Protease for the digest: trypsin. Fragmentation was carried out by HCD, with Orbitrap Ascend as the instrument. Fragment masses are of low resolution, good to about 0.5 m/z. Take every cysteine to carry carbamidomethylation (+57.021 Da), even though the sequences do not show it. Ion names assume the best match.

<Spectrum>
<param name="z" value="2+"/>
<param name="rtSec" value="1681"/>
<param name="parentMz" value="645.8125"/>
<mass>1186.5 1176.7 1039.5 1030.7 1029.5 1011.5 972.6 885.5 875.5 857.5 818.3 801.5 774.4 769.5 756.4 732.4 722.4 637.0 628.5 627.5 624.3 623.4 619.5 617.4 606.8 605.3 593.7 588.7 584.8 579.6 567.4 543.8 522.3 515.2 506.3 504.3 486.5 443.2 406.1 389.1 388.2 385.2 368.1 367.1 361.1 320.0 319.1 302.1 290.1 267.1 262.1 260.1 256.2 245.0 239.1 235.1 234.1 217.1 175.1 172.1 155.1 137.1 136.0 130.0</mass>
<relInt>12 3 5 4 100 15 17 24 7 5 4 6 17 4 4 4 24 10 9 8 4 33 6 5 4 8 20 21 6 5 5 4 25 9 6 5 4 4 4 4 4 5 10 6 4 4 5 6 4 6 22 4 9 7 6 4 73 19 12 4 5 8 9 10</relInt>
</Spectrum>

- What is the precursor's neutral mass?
  1289.610 Da, found by subtracting 1.00728 from the m/z and multiplying the difference by 2.

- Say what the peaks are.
  y1+ 155.1
y2+ 256.2
y3+ 385.2
y4+ 522.3
y5+ 623.4
y6+ 722.4
y7+ 885.5
y8+ 972.6
y9+ 1029.5
y9++ 515.2
y10+ 1176.7
y10++ 588.7
b2+ 262.1
b3+ 319.1
b4+ 406.1
b7+ 769.5
y3-NH3+ 368.1
y4-H2O+ 504.3
y5-H2O+ 605.3
y9-H2O+ 1011.5
b2-NH3+ 245.0
b3-NH3+ 302.1
b4-H2O+ 388.2
a2+ 234.1
p-H2O++ 637.0
Y immonium 136.0
y5+ isotope 624.3
y9+ isotope 1030.7

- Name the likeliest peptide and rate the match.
  NFGSYVTHETK(+8.01) (firm, 99%)

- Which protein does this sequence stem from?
  Dynein light chain 1, cytoplasmic (DYNLL1, P63167), residues 61 to 71; it is shared, with other genes numbering 1.